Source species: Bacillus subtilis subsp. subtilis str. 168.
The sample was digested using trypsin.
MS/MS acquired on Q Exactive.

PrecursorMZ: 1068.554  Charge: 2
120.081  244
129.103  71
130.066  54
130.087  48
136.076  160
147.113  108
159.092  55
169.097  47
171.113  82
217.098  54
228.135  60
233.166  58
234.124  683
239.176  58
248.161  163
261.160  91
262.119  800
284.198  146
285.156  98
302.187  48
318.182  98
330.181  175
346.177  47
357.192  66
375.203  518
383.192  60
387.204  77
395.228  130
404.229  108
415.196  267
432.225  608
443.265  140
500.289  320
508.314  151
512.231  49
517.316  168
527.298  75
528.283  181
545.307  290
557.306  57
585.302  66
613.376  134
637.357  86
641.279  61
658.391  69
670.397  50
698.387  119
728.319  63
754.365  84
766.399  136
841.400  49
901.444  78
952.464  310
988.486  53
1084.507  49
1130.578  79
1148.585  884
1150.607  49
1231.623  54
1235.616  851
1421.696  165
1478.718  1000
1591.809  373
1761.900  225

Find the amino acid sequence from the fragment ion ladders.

Precursor: m/z 1068.554; charge: 2+; neutral mass: 2135.093 Da.

Here is the y series, read from the C-terminus and starting from water plus a proton (19.018):
y1 147.113: +128.095 = K
y2 248.161: +101.048 = T
y3 395.228: +147.067 = F
y4 508.314: +113.086 = L/I
y5 637.357: +129.043 = E
y6 766.399: +129.042 = E
y? 952.464: +186.065 = possibly W, or A + D, or E + G
y? 1148.585: +196.121 = possibly P + V
y? 1235.616: +87.031 = S
y? 1421.696: +186.080 = W
y? 1478.718: +57.022 = G
y? 1591.809: +113.091 = L/I
y? 1761.900: +170.091 = possibly A + V, or G + L/I
Gap from the last y ion to MH+: 374.20 = an unresolved gap

Beginning at a proton (1.007), read the b ions from the N-terminus:
b2 262.119: +261.112 = possibly F + N
b3 375.203: +113.084 = L/I
b4 432.225: +57.022 = G
b5 545.307: +113.082 = L/I
b6 658.391: +113.084 = L/I

Putting the steps together: [gap 261.112]LGLLGWS[gap 196.121][gap 186.065]EELFTK. This is not a full sequence. Leu and Ile weigh the same, so both are written L.

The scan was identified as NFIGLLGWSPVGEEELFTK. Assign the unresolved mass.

Gap 261.112 -> NF (261.111)
Gap 196.121 -> PV (196.121)
Gap 186.065 -> GE (186.064)
Calculated mass 2135.094 Da; observed 2135.093 Da.

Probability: 0.99
Peaks accounted for: {"147.11": "y1+", "248.16": "y2+", "395.23": "y3+", "508.31": "y4+", "637.36": "y5+", "766.40": "y6+", "952.46": "y8+", "1148.59": "y10+", "1235.62": "y11+", "1421.70": "y12+", "1478.72": "y13+", "1591.81": "y14+", "1761.90": "y16+", "262.12": "b2+", "375.20": "b3+", "432.23": "b4+", "545.31": "b5+", "658.39": "b6+", "129.10": "y1-H2O+", "130.09": "y1-NH3+", "1130.58": "y10-H2O+", "357.19": "b3-H2O+", "415.20": "b4-NH3+", "527.30": "b5-H2O+", "528.28": "b5-NH3+", "698.39": "b7-NH3+", "234.12": "a2+", "404.23": "a4+", "517.32": "a5+", "171.11": "int IG", "233.17": "int FI-CO", "261.16": "int FI", "284.20": "int IGL", "318.18": "int FIG", "383.19": "int PVGE", "641.28": "int PVGEEE", "120.08": "imm F", "159.09": "imm W"}